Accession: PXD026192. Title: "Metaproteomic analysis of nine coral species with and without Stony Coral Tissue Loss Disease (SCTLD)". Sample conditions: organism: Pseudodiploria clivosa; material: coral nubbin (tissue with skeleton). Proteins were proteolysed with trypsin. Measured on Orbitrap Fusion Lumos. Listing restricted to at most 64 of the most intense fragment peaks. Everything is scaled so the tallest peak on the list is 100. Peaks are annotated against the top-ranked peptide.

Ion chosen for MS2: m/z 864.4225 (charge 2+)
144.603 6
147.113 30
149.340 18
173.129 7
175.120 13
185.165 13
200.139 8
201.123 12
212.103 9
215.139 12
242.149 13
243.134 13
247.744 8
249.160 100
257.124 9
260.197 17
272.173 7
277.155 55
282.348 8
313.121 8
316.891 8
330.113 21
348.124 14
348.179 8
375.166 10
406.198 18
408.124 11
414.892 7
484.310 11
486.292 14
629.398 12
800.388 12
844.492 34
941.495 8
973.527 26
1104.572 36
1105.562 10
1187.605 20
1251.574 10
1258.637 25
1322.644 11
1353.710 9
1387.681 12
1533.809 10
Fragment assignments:
  147.113 y1+ +K
  260.197 y2+ +I
  629.398 y5+ +QQL
  844.492 y7+ +SQ
  973.527 y8+ +E
  1104.572 y9+ +M
  1322.644 y11+ +AM[+15.9949]
  277.155 b2+ +YL
  406.198 b3+ +E
  484.310 y4-NH3+
  1187.605 y10-CH4SO+
  1387.681 y12-CH4SO+
  249.160 a2+
  215.139 LE-CO internal
  242.149 QL internal
  243.134 LE internal
  257.124 QQ internal
  330.113 EAM[+15.9949]-H2O internal
  348.124 EAM[+15.9949] internal
  408.124 M[+15.9949]ME internal
Candidate sequences:
- YLEAM[+15.9949]MESQQQLIK (0.95)
Mods: oxidation on M5
Molecular formula: C74H122N18O25S2
Monoisotopic mass: 1726.8270 Da
Error: +2.0 ppm
Observed mass: 1726.830 Da
Order not fixed by the main ion series: Y1-L2, A4-M5, S8-Q9, Q10-L12